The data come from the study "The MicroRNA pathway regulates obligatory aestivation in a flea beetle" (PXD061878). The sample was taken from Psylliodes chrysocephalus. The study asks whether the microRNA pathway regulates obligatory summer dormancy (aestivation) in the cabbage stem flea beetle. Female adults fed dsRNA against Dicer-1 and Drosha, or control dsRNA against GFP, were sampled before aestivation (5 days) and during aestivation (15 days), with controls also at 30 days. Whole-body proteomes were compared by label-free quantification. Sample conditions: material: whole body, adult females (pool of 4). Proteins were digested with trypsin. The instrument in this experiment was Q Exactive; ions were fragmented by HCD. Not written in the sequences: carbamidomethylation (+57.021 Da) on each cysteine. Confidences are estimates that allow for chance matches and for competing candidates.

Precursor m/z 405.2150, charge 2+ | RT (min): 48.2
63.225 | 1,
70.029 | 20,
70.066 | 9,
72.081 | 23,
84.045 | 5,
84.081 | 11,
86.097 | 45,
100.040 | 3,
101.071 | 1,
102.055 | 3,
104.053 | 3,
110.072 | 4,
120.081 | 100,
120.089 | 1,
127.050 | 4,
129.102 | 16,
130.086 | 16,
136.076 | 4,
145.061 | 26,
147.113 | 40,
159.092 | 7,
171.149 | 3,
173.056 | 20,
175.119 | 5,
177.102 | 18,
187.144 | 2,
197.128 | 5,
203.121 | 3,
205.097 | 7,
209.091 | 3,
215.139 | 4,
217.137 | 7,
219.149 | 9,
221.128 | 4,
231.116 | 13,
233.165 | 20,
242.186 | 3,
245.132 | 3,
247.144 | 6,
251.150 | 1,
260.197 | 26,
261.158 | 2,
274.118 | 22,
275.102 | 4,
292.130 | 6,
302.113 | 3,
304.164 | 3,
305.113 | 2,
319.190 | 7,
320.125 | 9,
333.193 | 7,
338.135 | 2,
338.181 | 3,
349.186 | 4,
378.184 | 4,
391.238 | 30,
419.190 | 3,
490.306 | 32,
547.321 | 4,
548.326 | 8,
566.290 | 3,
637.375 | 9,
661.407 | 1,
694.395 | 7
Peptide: N[Deamidated]GFVMLK
Match confidence: confident
Modifications: deamidation on N1
Formula: C37H60N8O10S
Calculated monoisotopic mass: 808.4153 Da
Error: +0.2 ppm
Explained intensity: 75%
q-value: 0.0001
Peak annotations: 72.081 imm(V); 84.081 imm(K-NH3); 86.097 imm(L/I); 104.053 imm(M); 120.081 imm(F); 129.102 y1-H2O; 130.086 y1-NH3; 145.061 a2; 147.113 y1; 173.056 b2; 177.102 int GF-CO; 203.121 int VM-CO; 205.097 int GF; 217.137 int ML-CO; 219.149 int FV-CO; 231.116 int VM; 242.186 y2-H2O; 245.132 int ML; 247.144 int FV; 260.197 y2; 292.130 a3; 302.113 b3-H2O; 304.164 int GFV; 319.190 y5²⁺; 320.125 b3; 378.184 int FVM; 391.238 y3; 419.190 b4; 490.306 y4; 637.375 y5; 694.395 y6